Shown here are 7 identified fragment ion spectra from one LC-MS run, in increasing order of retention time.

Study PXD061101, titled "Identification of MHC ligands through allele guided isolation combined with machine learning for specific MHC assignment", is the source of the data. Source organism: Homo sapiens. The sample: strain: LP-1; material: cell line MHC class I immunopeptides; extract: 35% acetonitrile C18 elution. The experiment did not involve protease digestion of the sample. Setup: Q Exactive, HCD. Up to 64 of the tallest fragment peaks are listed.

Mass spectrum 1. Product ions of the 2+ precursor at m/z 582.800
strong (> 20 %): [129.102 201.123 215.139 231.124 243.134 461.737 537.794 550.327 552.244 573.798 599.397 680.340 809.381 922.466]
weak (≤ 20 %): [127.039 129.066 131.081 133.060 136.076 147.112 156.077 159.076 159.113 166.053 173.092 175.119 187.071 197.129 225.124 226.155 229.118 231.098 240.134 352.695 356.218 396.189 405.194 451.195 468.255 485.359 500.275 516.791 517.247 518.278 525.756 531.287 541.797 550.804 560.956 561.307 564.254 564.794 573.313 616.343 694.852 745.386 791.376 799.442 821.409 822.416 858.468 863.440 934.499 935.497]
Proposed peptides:
1) EIIEKTREM[Oxidation] (99%)
From protein: Protein PALS1 (PALS1, Q8N3R9)
Taxon: Homo sapiens
Neutral mass: 1163.585 Da
Ion assignments:
- y(1) +M[Oxidation], 166.053
- y(3) +RE, 451.195
- y(4) +T, 552.244
- y(5) +K, 680.340
- y(6) +E, 809.381
- y(6)²⁺, 405.194
- y(7) +I, 922.466
- y(7)²⁺, 461.737
- y(8)²⁺ +I, 518.278
- b(2) +EI, 243.134
- b(3) +I, 356.218
- b(8)²⁺, 500.275
- y(2)-CH4SO, 231.098
- y(5)-CH4SO, 616.343
- y(6)-CH4SO, 745.386
- y(6)-H2O, 791.376
- y(6)-H2O²⁺, 396.189
- y(7)-CH4SO, 858.468
- b(2)-H2O, 225.124
- a(2), 215.139
- precursor-CH4SO²⁺, 550.804
- precursor-H2O²⁺, 573.798

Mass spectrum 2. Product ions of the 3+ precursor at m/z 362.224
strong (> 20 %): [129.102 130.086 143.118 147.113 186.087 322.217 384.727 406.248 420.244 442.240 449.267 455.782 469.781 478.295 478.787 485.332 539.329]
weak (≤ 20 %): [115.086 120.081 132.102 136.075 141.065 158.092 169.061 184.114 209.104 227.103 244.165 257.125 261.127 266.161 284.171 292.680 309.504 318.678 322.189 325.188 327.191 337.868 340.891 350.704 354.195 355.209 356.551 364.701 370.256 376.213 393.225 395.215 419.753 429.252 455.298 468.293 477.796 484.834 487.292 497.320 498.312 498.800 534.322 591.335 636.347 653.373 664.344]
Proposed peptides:
1) AVRDGLRAVK (90%)
From protein: T-complex protein 1 subunit zeta (CCT6A, P40227)
Taxon: Homo sapiens
Neutral mass: 1083.650 Da
Ion assignments:
- y(1) +K, 147.113
- y(6)²⁺, 322.217
- b(4), 442.240
- b(7)²⁺ +GLR, 384.727
- b(8)²⁺ +A, 420.244
- b(9)²⁺ +V, 469.781
- y(1)-H2O, 129.102
- y(1)-NH3, 130.086
- y(8)-NH3²⁺, 449.267
- y(9)-H2O²⁺, 498.312
- y(9)-NH3²⁺, 498.800
- b(7)-NH3²⁺, 376.213
- a(2), 143.118
- precursor-NH3³⁺, 356.551

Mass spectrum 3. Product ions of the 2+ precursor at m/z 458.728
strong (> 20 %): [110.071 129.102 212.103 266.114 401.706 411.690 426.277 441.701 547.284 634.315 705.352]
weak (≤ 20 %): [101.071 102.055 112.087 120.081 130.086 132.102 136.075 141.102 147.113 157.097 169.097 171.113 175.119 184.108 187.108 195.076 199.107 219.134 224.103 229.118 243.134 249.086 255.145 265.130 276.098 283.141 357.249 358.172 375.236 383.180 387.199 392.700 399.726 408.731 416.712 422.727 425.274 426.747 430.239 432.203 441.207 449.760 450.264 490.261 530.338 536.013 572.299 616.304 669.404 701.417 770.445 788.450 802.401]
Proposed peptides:
1) NPASGDRSL (99%)
From protein: Palmitoyltransferase ZDHHC23 (ZDHHC23, Q8IYP9)
Taxon: Homo sapiens
Neutral mass: 915.441 Da
Ion assignments:
- y(1) +L, 132.102
- y(2) +S, 219.134
- y(3) +R, 375.236
- y(4) +D, 490.261
- y(5) +G, 547.284
- y(6) +S, 634.315
- y(7) +A, 705.352
- y(8) +P, 802.401
- y(8)²⁺, 401.706
- b(2) +NP, 212.103
- b(3) +A, 283.141
- y(6)-H2O, 616.304
- y(8)-H2O²⁺, 392.700
- b(2)-NH3, 195.076
- b(3)-H2O, 265.130
- b(3)-NH3, 266.114
- a(2), 184.108
- a(3), 255.145
- internal PA-CO, 141.102
- internal PA, 169.097
- imm. R-NH3, 112.087

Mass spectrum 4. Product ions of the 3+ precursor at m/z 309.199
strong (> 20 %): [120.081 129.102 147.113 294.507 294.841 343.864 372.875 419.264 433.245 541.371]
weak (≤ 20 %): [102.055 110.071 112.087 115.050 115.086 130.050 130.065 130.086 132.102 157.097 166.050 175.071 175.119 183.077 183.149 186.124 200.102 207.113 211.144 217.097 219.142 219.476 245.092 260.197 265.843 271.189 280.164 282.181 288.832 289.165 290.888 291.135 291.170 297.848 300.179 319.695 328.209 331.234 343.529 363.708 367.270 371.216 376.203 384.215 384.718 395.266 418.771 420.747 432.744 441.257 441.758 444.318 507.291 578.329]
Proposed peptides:
1) AQGKPLALK (99%)
From protein: Ran GTPase-activating protein 1 (RANGAP1, P46060)
Taxon: Homo sapiens
Neutral mass: 924.575 Da
Ion assignments:
- y(1) +K, 147.113
- y(2) +L, 260.197
- y(3) +A, 331.234
- y(4) +L, 444.318
- y(5) +P, 541.371
- y(5)²⁺, 271.189
- b(2) +AQ, 200.102
- y(1)-H2O, 129.102
- y(1)-NH3, 130.086
- y(8)-NH3²⁺, 419.264
- b(2)-NH3, 183.077
- b(6)-NH3, 578.329
- internal PLA, 282.181
- internal PLAL, 395.266

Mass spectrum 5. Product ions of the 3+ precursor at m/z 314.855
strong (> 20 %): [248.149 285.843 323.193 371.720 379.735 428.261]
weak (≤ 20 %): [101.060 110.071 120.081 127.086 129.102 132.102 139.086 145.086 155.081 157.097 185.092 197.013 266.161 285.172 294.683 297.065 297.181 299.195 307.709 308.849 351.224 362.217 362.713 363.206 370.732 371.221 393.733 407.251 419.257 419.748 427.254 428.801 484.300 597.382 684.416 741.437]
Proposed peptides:
1) SPGSLRRGL (99%)
From protein: Rho guanine nucleotide exchange factor 26 (ARHGEF26, Q96DR7)
Taxon: Homo sapiens
Neutral mass: 941.543 Da
Ion assignments:
- y(1) +L, 132.102
- y(5)²⁺, 307.709
- y(6)²⁺ +S, 351.224
- y(7)²⁺ +G, 379.735
- y(8)²⁺ +P, 428.261
- y(8)³⁺, 285.843
- b(2) +SP, 185.092
- y(4)-NH3, 484.300
- y(5)-NH3, 597.382
- y(5)-NH3²⁺, 299.195
- y(6)-NH3, 684.416
- y(7)-NH3, 741.437
- y(7)-H2O²⁺, 370.732
- y(7)-NH3²⁺, 371.221
- y(8)-H2O²⁺, 419.257
- y(8)-NH3²⁺, 419.748
- a(2), 157.097
- precursor-H2O³⁺, 308.849
- internal PG-CO, 127.086
- internal PG, 155.081

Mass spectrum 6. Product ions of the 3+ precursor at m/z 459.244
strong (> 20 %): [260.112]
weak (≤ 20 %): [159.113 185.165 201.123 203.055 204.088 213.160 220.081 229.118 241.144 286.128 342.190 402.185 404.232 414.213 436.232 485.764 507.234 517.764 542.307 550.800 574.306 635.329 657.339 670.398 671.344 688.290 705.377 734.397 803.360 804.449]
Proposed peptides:
1) DILYHVKGM[Oxidation]QR (99%)
From protein: Rho GTPase-activating protein 7 (DLC1, Q96QB1)
Taxon: Homo sapiens
Neutral mass: 1374.710 Da
Ion assignments:
- y(4), 507.234
- y(5) +K, 635.329
- y(6) +V, 734.397
- y(7)²⁺ +H, 436.232
- y(8)²⁺ +Y, 517.764
- y(9)²⁺ +L, 574.306
- b(2) +DI, 229.118
- y(6)-CH4SO, 670.398
- y(7)-CH4SO²⁺, 404.232
- y(8)-CH4SO²⁺, 485.764
- y(9)-CH4SO²⁺, 542.307
- a(2), 201.123

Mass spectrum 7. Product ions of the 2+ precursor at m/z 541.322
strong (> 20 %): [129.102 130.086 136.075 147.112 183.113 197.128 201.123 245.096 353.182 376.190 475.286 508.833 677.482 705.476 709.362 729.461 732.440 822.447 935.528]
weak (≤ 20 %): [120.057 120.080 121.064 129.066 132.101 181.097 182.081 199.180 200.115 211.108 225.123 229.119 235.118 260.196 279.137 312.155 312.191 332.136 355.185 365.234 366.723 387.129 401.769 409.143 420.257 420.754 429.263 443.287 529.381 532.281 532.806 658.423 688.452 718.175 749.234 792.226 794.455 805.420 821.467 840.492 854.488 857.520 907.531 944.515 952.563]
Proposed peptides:
1) [Gln->pyro-Glu]-QIQAERILK (99%)
From protein: UDP-N-acetylhexosamine pyrophosphorylase (UAP1, Q16222)
Taxon: Homo sapiens
Neutral mass: 1080.629 Da
Ion assignments:
- y(1) +K, 147.112
- y(2) +L, 260.196
- y(4) +RI, 529.381
- y(5) +E, 658.423
- y(6) +A, 729.461
- y(6)²⁺, 365.234
- y(7) +Q, 857.520
- y(7)²⁺, 429.263
- b(2) +[Gln->pyro-Glu]-QI, 225.123
- b(3) +Q, 353.182
- b(6) +AER, 709.362
- b(6)²⁺, 355.185
- b(7) +I, 822.447
- b(8) +L, 935.528
- y(1)-H2O, 129.102
- y(1)-NH3, 130.086
- y(7)-NH3, 840.492
- y(7)-H2O²⁺, 420.257
- y(7)-NH3²⁺, 420.754
- b(7)-NH3, 805.420
- a(2), 197.128
- a(7), 794.455
- a(8), 907.531
- precursor-NH3²⁺, 532.806